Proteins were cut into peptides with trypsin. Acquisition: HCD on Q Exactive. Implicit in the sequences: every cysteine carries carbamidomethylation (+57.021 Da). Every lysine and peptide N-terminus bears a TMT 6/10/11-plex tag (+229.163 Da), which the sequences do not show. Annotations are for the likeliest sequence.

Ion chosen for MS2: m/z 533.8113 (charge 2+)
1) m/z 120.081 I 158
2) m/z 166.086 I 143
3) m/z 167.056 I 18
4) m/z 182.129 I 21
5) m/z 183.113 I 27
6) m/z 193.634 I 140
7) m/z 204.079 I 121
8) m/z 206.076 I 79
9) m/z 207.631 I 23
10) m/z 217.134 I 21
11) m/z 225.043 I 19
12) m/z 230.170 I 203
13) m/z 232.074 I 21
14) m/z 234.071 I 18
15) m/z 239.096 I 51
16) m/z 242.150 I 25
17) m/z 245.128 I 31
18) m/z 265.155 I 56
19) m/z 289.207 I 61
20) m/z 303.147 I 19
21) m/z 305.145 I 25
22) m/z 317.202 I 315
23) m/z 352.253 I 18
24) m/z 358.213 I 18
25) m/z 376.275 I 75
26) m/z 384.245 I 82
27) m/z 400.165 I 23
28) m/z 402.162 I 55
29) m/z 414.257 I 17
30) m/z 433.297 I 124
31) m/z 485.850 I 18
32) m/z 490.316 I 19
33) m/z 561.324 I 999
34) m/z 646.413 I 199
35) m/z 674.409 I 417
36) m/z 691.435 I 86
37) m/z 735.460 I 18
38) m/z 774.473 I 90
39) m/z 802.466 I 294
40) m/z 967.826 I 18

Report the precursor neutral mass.
Neutral mass = 2 × (m/z − 1.00728) = 1065.608 Da.

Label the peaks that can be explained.
- 166.086: y1
- 265.155: y2
- 317.202: b1
- 414.257: b2
- 561.324: b3
- 674.409: b4
- 802.466: b5
- 289.207: a1
- 646.413: a4
- 774.473: a5
- 217.134: internal-PF-CO
- 242.150: internal-LQ
- 245.128: internal-PF
- 358.213: internal-PFL
- 120.081: immonium F
- 230.170: whole tag

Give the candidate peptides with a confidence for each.
#1 SPFLQVF (confidence 99%)

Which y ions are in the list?
y1 and y2.

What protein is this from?
Protein transport protein Sec23B (SEC23B, Q15437), residues 589 to 595.